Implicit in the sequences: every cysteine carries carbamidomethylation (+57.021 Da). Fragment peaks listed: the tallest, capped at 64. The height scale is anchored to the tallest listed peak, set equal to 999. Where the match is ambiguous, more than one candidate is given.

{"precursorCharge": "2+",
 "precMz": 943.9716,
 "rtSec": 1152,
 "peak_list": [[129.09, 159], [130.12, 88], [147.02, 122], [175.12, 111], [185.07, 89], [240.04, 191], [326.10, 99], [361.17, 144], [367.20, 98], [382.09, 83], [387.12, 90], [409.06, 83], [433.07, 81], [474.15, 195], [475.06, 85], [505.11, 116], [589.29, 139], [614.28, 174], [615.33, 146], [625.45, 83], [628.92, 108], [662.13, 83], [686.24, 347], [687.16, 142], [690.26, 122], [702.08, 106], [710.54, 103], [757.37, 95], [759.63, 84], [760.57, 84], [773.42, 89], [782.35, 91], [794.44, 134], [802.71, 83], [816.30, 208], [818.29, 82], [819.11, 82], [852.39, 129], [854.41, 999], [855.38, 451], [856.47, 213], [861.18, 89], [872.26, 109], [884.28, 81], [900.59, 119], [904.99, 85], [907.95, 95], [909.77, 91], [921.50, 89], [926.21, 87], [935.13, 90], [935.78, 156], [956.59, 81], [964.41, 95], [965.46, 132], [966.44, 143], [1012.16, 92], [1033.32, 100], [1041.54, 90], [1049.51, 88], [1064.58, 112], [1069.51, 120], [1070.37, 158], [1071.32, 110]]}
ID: IASDSESQSQPAPDLTIK
Reliability: very strong, 99%
Modifications: none; Calculated mass: 1885.9269 Da; Intensity explained: 42%; Backbone bonds with an ion: 11 of 17; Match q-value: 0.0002; Measured neutral mass: 1885.929 Da; Residues the ladder does not order: I1-A2, S3-D4, E6-S7, S9-Q10, D14-L15, T16-I17
Fragment ions:
147.02: y1
185.07: b2
361.17: y3
387.12: b4
474.15: b5
475.06: b5 isotope
589.29: y5
662.13: a7
686.24: y6
687.16: y6 isotope
690.26: b7
757.37: y7
818.29: b8
854.41: y8
855.38: y8 isotope
935.13: parent-H2O^2+
965.46: y9-NH3
1033.32: b10
1069.51: y10

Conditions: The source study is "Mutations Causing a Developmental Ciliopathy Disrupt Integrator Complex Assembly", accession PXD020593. The study's record names Drosophila melanogaster and Homo sapiens. Digest: trypsin. Instrument used: Orbitrap Fusion. The fragment scans are low resolution (about ±0.5 m/z).